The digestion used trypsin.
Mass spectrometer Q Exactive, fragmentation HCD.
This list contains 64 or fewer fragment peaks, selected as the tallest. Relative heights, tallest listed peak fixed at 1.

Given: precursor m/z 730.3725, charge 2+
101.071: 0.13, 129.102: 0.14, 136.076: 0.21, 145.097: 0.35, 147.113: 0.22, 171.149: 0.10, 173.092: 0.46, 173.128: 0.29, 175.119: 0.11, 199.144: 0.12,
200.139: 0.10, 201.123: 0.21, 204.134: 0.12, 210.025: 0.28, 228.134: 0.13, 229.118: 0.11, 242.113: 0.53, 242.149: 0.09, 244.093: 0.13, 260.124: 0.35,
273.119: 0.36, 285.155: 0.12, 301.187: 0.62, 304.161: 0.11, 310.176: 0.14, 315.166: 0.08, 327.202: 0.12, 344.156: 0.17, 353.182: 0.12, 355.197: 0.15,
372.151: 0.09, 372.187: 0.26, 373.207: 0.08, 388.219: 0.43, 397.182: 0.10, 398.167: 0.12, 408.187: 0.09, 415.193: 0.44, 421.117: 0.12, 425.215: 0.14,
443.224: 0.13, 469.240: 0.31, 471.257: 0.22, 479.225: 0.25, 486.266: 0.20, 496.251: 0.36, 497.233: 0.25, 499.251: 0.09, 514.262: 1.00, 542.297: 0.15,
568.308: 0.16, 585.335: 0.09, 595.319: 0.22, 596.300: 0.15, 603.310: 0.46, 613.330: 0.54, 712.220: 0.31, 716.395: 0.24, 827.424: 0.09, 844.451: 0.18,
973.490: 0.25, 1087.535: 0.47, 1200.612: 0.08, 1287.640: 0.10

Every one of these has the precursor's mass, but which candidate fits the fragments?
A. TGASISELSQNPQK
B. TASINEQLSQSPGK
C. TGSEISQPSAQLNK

It's B: TASINEQLSQSPGK. Matched b and y ions per candidate: 2 for A, 13 for B and 1 for C.

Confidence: 99%
Peak identities: 147.113 (y1); 204.134 (y2); 301.187 (y3); 388.219 (y4); 603.310 (y6); 716.395 (y7); 844.451 (y8); 973.490 (y9); 1087.535 (y10); 1200.612 (y11); 173.092 (b2); 260.124 (b3); 373.207 (b4); 129.102 (y1-H2O); 499.251 (y5-NH3); 827.424 (y8-NH3); 242.113 (b3-H2O); 355.197 (b4-H2O); 469.240 (b5-H2O); 145.097 (a2); 315.166 (internal SIN); 372.151 (internal NEQ); 101.071 (Q immonium)